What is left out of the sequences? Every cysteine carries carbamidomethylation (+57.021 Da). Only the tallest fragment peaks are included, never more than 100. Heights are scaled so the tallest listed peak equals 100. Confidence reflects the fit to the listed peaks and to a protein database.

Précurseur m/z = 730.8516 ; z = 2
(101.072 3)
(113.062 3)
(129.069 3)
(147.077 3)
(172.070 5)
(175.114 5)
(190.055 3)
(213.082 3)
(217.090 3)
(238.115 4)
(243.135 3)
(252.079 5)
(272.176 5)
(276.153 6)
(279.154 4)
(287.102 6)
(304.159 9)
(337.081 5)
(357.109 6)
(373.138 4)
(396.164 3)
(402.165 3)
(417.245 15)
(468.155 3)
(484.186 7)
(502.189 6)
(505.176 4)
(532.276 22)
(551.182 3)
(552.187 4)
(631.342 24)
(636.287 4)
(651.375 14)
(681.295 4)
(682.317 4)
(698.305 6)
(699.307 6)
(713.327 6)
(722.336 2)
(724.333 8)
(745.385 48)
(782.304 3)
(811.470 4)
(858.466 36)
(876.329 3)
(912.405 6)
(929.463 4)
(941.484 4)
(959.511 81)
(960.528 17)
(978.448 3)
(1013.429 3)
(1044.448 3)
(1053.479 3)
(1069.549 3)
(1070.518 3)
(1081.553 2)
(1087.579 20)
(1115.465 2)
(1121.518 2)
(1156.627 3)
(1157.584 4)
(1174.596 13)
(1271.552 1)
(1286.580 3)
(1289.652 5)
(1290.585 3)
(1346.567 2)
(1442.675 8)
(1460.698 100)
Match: GNDSQTLNVDLER
How sure: 99%
Modified residues: none | Formula: C58H97N19O25 | Precursor mass error: -1.1 ppm | Intensity explained: 70% | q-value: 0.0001 | Measured neutral mass: 1459.689 Da
Fragment ions: 172.070 [b2], 243.135 [int LE], 287.102 [b3], 304.159 [y2], 357.109 [b4-NH3], 417.245 [y3], 484.186 [b5-H2O], 502.189 [b5], 532.276 [y4], 631.342 [y5], 698.305 [b7-H2O], 699.307 [b7-NH3], 722.336 [precursor-NH3++], 745.385 [y6], 858.466 [y7], 912.405 [b9-NH3], 959.511 [y8], 1044.448 [b10], 1069.549 [y9-H2O], 1087.579 [y9], 1157.584 [y10-NH3], 1174.596 [y10], 1286.580 [b12], 1289.652 [y11], 1460.698 [precursor]

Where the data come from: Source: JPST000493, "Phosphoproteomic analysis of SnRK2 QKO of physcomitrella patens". Phosphopeptide analysis by LC-MS/MS on a TripleTOF 5600; identification with Mascot and label-free quantification with Skyline. Recorded for this sample: organism: Physcomitrella patens. Protease: trypsin. The peptides were measured on TripleTOF 5600.